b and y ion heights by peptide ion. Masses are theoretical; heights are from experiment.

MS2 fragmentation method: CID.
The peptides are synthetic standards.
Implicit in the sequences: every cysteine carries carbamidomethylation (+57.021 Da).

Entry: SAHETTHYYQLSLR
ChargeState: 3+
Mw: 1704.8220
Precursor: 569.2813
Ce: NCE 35
x: [175.119, 188.121, 213.093, 288.203, 296.135, 314.140, 375.235, 382.670, 390.224, 425.178, 464.201, 471.756, 488.319, 526.226, 540.285, 545.733, 590.809, 609.762, 616.378, 627.273, 641.333, 666.304, 705.854, 709.820, 764.332, 774.384, 779.441, 809.902, 927.396, 942.504, 1079.563, 1090.459, 1180.611, 1218.517, 1281.659]
intensity: [5, 1, 1, 5, 15, 2, 24, 32, 6, 10, 70, 14, 49, 8, 44, 47, 4, 30, 68, 9, 33, 18, 100, 5, 25, 70, 92, 1, 7, 42, 1, 4, 1, 1, 1]
ann: ["y1", "y3++", "b4++", "y2", "b3", "b6++", "y3", "b7++", "y6++", "b4", "b8++", "y7++", "y4", "b5", "y8++", "b9++", "y9++", "b10++", "y5", "b6", "y10++", "b11++", "y11++", "b12++", "b7", "y12++", "y6", "y13++", "b8", "y7", "y8", "b9", "y9", "b10", "y10"]

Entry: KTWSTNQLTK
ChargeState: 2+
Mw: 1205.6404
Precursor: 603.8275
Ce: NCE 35
x: [230.150, 248.160, 302.177, 352.701, 361.245, 396.217, 416.229, 480.251, 489.256, 489.303, 503.261, 530.775, 603.346, 604.309, 704.394, 718.352, 791.426, 846.410, 959.495, 977.505, 1060.542, 1078.553]
intensity: [13, 17, 1, 1, 8, 2, 6, 1, 11, 11, 8, 15, 1, 1, 23, 6, 53, 7, 28, 74, 41, 100]
ann: ["b2", "y2", "y5++", "y6++", "y3", "y7++", "b3", "b8++", "y8++", "y4", "b4", "b9++", "y5", "b5", "y6", "b6", "y7", "b7", "b8", "y8", "b9", "y9"]

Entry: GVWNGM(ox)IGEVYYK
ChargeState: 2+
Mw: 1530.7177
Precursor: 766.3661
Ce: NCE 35
x: [310.176, 343.176, 436.232, 457.219, 473.239, 509.749, 514.241, 538.260, 572.308, 595.282, 661.276, 688.321, 701.350, 758.372, 871.456, 960.424, 1018.491, 1059.493, 1075.513, 1189.556, 1222.556, 1375.635, 1385.620]
intensity: [7, 5, 4, 8, 10, 3, 11, 3, 18, 6, 10, 75, 14, 100, 13, 10, 8, 11, 21, 6, 10, 4, 11]
ann: ["y2", "b3", "y7++", "b4", "y3", "y8++", "b5", "y9++", "y4", "y10++", "b6", "y11++", "y5", "y6", "y7", "b9", "y8", "b10", "y9", "y10", "b11", "y11", "b12"]

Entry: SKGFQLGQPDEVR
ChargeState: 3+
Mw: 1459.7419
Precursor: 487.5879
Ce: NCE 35
x: [175.119, 202.119, 216.134, 273.156, 274.187, 274.645, 308.158, 331.187, 359.698, 372.188, 403.230, 420.224, 423.727, 457.241, 472.253, 518.257, 521.270, 529.767, 548.283, 594.288, 594.804, 615.310, 623.315, 643.822, 661.367, 687.362, 718.388, 743.368, 800.390, 846.447, 913.474, 1058.526]
intensity: [3, 1, 7, 1, 4, 4, 65, 4, 4, 3, 4, 5, 37, 8, 3, 5, 7, 1, 7, 4, 1, 100, 5, 1, 11, 1, 6, 4, 4, 23, 1, 1]
ann: ["y1", "y3++", "b2", "b3", "y2", "b5++", "y5++", "b6++", "b7++", "y6++", "y3", "b4", "b8++", "y8++", "b9++", "y4", "y9++", "b10++", "b5", "b11++", "y10++", "y5", "y11++", "b12++", "b6", "y12++", "b7", "y6", "y7", "b8", "y8", "b10"]

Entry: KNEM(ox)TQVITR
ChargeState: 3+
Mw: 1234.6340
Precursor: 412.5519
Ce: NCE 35
x: [175.119, 195.129, 243.145, 244.663, 260.115, 276.167, 308.692, 310.639, 359.216, 372.188, 374.668, 389.251, 424.203, 480.745, 488.319, 497.255, 519.223, 531.268, 554.277, 616.378, 620.271, 717.425, 748.329, 847.398, 864.461]
intensity: [5, 11, 2, 12, 1, 19, 8, 17, 9, 4, 68, 100, 37, 9, 95, 8, 8, 6, 5, 4, 7, 1, 14, 5, 1]
ann: ["y1", "y3++", "b2", "y4++", "b4++", "y2", "y5++", "b5++", "y6++", "b3", "b6++", "y3", "b7++", "b8++", "y4", "y8++", "b4", "b9++", "y9++", "y5", "b5", "y6", "b6", "b7", "y7"]

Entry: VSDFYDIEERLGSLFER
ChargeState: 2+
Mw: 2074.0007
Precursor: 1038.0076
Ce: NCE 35
x: [302.135, 304.162, 449.203, 451.230, 489.280, 553.801, 564.314, 612.266, 618.323, 627.786, 651.346, 674.865, 684.328, 708.367, 712.838, 727.293, 756.354, 812.896, 813.910, 821.452, 840.377, 886.430, 887.444, 944.957, 969.420, 977.553, 988.473, 1098.463, 1106.595, 1235.638, 1254.564, 1348.722, 1367.648, 1424.669, 1463.749, 1511.701, 1624.785, 1626.812, 1771.854, 1888.908, 1900.896]
intensity: [1, 1, 1, 2, 6, 13, 2, 1, 1, 1, 2, 62, 1, 9, 1, 2, 1, 1, 2, 11, 1, 1, 100, 10, 1, 7, 2, 1, 7, 1, 4, 2, 2, 2, 1, 1, 2, 1, 1, 1, 7]
ann: ["b3", "y2", "b4", "y3", "y8++", "y9++", "y4", "b5", "y10++", "b10++", "y5", "y11++", "b11++", "y6", "b12++", "b6", "b13++", "b14++", "y13++", "y7", "b7", "b15++", "y14++", "y15++", "b8", "y8", "y16++", "b9", "y9", "y10", "b10", "y11", "b11", "b12", "y12", "b13", "b14", "y13", "b15", "y15", "b16"]

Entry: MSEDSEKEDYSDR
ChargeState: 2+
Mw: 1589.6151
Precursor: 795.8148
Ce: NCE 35
x: [290.146, 348.122, 377.178, 456.707, 463.149, 468.684, 540.241, 550.181, 564.744, 607.730, 622.257, 651.246, 655.268, 679.224, 686.779, 708.759, 730.295, 784.311, 807.319, 912.406, 936.362, 1041.448, 1051.388, 1128.480, 1214.452, 1243.507, 1301.484, 1372.550, 1416.511, 1459.582]
intensity: [4, 3, 7, 4, 13, 1, 100, 9, 21, 4, 34, 7, 57, 12, 21, 2, 52, 73, 2, 66, 12, 26, 72, 44, 8, 14, 3, 3, 33, 4]
ann: ["y2", "b3", "y3", "y7++", "b4", "b8++", "y4", "b5", "y9++", "b10++", "y10++", "b11++", "y5", "b6", "y11++", "b12++", "y12++", "y6", "b7", "y7", "b8", "y8", "b9", "y9", "b10", "y10", "b11", "y11", "b12", "y12"]

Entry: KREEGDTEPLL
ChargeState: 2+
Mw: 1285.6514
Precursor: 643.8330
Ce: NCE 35
x: [245.186, 285.203, 300.659, 342.239, 358.172, 408.696, 414.246, 471.281, 473.217, 521.744, 543.289, 572.329, 578.286, 600.310, 687.356, 715.337, 744.377, 816.385, 873.420, 945.427, 1002.463, 1042.480, 1155.564, 1158.564]
intensity: [3, 1, 1, 39, 1, 1, 2, 2, 5, 17, 4, 4, 100, 2, 1, 30, 1, 4, 1, 93, 1, 1, 1, 2]
ann: ["y2", "b2", "b5++", "y3", "b6++", "b7++", "b3", "y4", "b8++", "b9++", "b4", "y5", "b10++", "b5", "y6", "b6", "y7", "b7", "y8", "b8", "y9", "b9", "b10", "y10"]

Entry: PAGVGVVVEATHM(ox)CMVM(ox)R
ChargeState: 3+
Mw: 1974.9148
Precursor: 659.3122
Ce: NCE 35
x: [211.115, 226.119, 322.154, 325.187, 382.208, 421.223, 430.168, 481.277, 498.698, 549.222, 552.263, 559.304, 580.345, 584.740, 632.821, 679.414, 698.796, 712.294, 748.330, 778.357, 797.864, 808.456, 826.375, 859.329, 875.909, 879.493, 904.420, 939.938, 980.541, 996.388, 1097.436, 1117.600, 1168.473, 1297.516, 1396.584, 1495.652]
intensity: [1, 8, 1, 13, 6, 1, 1, 11, 3, 5, 3, 6, 8, 8, 5, 3, 17, 1, 33, 2, 12, 3, 100, 7, 13, 5, 83, 34, 2, 3, 2, 1, 1, 1, 1, 1]
ann: ["y3++", "b3", "y2", "b4", "b5", "y3", "y6++", "b6", "y7++", "y8++", "y4", "b12++", "b7", "y9++", "b13++", "b8", "y11++", "y5", "y12++", "b15++", "y13++", "b9", "y14++", "y6", "y15++", "b10", "y16++", "y17++", "b11", "y7", "y8", "b12", "y9", "y10", "y11", "y12"]

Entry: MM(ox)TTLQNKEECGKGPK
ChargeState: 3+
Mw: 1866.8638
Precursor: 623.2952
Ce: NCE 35
x: [215.145, 244.166, 279.083, 301.187, 323.671, 380.131, 388.192, 429.282, 452.713, 481.179, 486.303, 516.761, 547.254, 573.782, 594.263, 611.776, 637.812, 646.334, 694.354, 720.302, 722.321, 744.877, 775.377, 784.349, 795.401, 812.860, 836.364, 861.386, 868.919, 904.419, 964.459, 1032.514, 1093.502, 1146.557, 1222.544, 1274.616, 1439.596]
intensity: [2, 1, 7, 3, 1, 2, 2, 2, 2, 1, 2, 3, 2, 13, 2, 25, 4, 3, 6, 1, 1, 15, 4, 1, 100, 1, 1, 5, 24, 3, 1, 2, 1, 1, 1, 1, 1]
ann: ["y4++", "y2", "b2", "y3", "y6++", "b3", "y7++", "y4", "y8++", "b4", "y5", "y9++", "b9++", "y10++", "b5", "b10++", "y11++", "y6", "y12++", "b12++", "b6", "y13++", "y7", "b13++", "y14++", "b14++", "b7", "b15++", "y15++", "y8", "b8", "y9", "b9", "y10", "b10", "y11", "b12"]

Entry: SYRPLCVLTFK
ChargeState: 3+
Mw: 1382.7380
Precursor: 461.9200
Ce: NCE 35
x: [147.113, 198.118, 204.106, 251.103, 254.660, 294.181, 304.194, 309.174, 384.210, 389.189, 395.229, 407.204, 438.723, 489.278, 495.266, 504.257, 508.313, 545.789, 567.329, 607.381, 617.341, 619.324, 648.860, 767.412, 777.371, 876.440, 977.549, 989.524, 1090.571]
intensity: [1, 1, 1, 8, 5, 3, 6, 6, 10, 51, 22, 3, 44, 6, 12, 1, 38, 3, 100, 40, 10, 1, 4, 7, 8, 4, 1, 1, 1]
ann: ["y1", "y3++", "b3++", "b2", "y4++", "y2", "y5++", "b5++", "y6++", "b6++", "y3", "b3", "b7++", "y8++", "b8++", "b4", "y4", "b9++", "y9++", "y5", "b5", "b10++", "y10++", "y6", "b6", "b7", "y8", "b8", "b9"]